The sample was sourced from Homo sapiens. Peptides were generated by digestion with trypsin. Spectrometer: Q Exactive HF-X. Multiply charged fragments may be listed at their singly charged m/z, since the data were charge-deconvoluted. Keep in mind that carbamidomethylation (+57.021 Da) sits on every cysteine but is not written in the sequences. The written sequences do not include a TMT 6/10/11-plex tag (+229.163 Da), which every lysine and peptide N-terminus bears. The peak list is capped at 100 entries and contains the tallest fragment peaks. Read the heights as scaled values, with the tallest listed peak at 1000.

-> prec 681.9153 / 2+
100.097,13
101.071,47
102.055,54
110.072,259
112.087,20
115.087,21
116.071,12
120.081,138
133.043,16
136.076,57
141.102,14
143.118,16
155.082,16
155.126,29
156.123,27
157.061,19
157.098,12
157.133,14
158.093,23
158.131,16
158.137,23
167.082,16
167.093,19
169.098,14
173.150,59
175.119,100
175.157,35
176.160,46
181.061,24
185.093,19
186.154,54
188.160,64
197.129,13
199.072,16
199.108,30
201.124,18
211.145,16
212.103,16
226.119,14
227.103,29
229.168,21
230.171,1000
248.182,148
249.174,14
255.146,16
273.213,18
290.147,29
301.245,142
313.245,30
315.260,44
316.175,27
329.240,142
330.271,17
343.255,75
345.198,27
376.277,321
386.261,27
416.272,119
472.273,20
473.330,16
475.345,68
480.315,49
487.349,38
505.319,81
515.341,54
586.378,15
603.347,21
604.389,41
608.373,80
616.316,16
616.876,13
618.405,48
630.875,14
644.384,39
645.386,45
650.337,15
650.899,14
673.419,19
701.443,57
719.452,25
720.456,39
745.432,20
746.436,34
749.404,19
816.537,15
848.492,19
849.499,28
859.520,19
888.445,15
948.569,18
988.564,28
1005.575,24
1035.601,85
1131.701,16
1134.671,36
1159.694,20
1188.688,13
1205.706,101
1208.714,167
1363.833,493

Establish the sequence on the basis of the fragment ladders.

Precursor: m/z 681.9153; charge: 2+; neutral mass: 1361.816 Da.

Beginning at water plus a proton (19.018), read the y ions from the C-terminus:
y1 376.277: +357.259 = K(+229.16)
y2 505.319: +129.042 = E
y3 618.405: +113.086 = L/I
y4 719.452: +101.047 = T
y5 848.492: +129.040 = E
What is left from the last y ion to MH+: 514.33 = a stretch of undetermined residues

From a start of one proton (1.007), the b ions read from the N-terminal end:
b1 329.240: +328.233 = V with the terminal +229.16
b2 416.272: +87.032 = S
b3 515.341: +99.069 = V
b4 644.384: +129.043 = E
b5 745.432: +101.048 = T
From the last b ion up to MH+ less water: 599.38 = a stretch of undetermined residues

With a calculated mass of 1361.817 Da, VSVETLEK is the matched peptide. The ladders do not distinguish L from I.

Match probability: 99%
Annotated peaks:
  102.055 immonium E
  230.171 intact tag
  301.245 a1
  329.240 b1
  376.277 y1
  416.272 b2
  487.349 a3
  505.319 y2
  515.341 b3
  618.405 y3
  644.384 b4
  701.443 y4-H2O
  719.452 y4
  745.432 b5
  848.492 y5